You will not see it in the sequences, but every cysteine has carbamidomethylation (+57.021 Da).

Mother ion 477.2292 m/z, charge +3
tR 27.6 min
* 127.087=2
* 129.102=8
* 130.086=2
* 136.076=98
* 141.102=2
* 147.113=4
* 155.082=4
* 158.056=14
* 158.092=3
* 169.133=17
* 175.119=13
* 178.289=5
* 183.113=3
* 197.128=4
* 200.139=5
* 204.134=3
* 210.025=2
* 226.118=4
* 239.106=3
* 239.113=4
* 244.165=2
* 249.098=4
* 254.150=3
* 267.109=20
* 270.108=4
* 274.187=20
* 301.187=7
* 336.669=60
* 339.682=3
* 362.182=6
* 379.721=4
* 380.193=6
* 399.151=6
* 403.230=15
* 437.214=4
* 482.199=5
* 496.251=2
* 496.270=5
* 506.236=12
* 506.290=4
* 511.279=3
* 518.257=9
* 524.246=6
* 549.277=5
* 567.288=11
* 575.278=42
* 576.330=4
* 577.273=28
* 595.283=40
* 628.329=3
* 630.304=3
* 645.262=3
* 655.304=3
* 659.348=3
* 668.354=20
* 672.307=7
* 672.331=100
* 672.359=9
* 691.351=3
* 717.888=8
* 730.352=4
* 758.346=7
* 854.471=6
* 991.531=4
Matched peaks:
175.12	y1 +R
274.19	y2 +V
403.23	y3 +E
518.26	y4 +D
575.28	y5 +G
672.33	y6 +P
336.67	y6 2+
267.11	b2 +HE
380.19	b3 +I
437.21	b4 +G
524.25	b5 +S
595.28	b6 +A
758.35	b7 +Y
158.09	y1-NH3
655.30	y6-NH3
249.10	b2-H2O
362.18	b3-H2O
506.24	b5-H2O
577.27	b6-H2O
239.11	a2
496.25	a5
567.29	a6
730.35	a7
127.09	int(PG-CO)
155.08	int(PG)
270.11	int(PGD)
399.15	int(PGDE)
136.08	imm. Y
First choice: HEIGSAYPGDEVR (prob. 0.99)
Modifications: none
Error: +1.7 ppm
Share of listed intensity explained: 74%
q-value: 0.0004
Taxon: Escherichia coli
Order not fixed by the main ion series: H1-E2

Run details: The sample was prepared from Escherichia coli. Sample details: run type: fraction series; strain: K12; material: affinity pull-down eluate from cell lysate; genotype: SPA-tagged nusG; treatment: anti-FLAG pull-down, bait NusG; extract: sulfo-SDA crosslinked tryptic peptides, peptide size exclusion fraction; fraction: SEC fraction 10. Peptides were generated by digestion with trypsin. For these measurements the instrument was Orbitrap Fusion Lumos.